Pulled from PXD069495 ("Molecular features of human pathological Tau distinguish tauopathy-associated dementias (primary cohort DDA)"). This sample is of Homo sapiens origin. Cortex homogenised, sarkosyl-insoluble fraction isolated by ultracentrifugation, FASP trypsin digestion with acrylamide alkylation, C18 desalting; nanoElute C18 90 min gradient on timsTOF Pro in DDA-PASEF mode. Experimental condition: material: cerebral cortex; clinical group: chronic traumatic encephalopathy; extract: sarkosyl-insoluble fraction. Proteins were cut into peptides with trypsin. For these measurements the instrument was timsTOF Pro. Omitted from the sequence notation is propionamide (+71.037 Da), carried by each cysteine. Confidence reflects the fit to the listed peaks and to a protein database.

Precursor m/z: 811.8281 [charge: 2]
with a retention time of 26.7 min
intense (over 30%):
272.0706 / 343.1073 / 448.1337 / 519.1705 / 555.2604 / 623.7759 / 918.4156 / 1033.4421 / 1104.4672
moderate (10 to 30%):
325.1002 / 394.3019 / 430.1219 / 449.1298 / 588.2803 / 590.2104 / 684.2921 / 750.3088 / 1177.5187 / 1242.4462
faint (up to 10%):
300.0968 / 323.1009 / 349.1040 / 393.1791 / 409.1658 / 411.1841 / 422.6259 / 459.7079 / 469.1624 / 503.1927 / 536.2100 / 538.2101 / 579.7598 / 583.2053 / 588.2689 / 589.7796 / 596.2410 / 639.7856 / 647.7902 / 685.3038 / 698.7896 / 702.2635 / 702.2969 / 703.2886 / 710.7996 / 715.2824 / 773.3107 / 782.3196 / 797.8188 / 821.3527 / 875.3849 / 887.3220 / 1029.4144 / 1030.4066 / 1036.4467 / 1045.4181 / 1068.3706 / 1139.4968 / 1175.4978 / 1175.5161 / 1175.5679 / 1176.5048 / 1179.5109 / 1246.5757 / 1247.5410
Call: [+27.9949]-CCAAADPHECYAK, probable
Modifications: formylation on the N-terminus; Error: +5.7 ppm; Backbone bonds with an ion: 10 of 12; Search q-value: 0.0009; Protein: Albumin (ALB, P02768); Location: 384-396; Neutral mass: 1621.642 Da; Residues the ladder does not order: Y11-K13
Labelled peaks:
555.2604 y4
684.2921 y5
821.3527 y6
411.1841 y6^2
918.4156 y7
459.7079 y7^2
1033.4421 y8
1104.4672 y9
1175.5161 y10
588.2689 y10^2
1246.5757 y11
623.7759 y11^2
710.7996 y12^2
448.1337 b3
519.1705 b4
590.2104 b5
1068.3706 b9
1242.4462 b10
702.2969 y12-17^2
430.1219 b3-18
349.1040 a2
538.2101 internal PHEC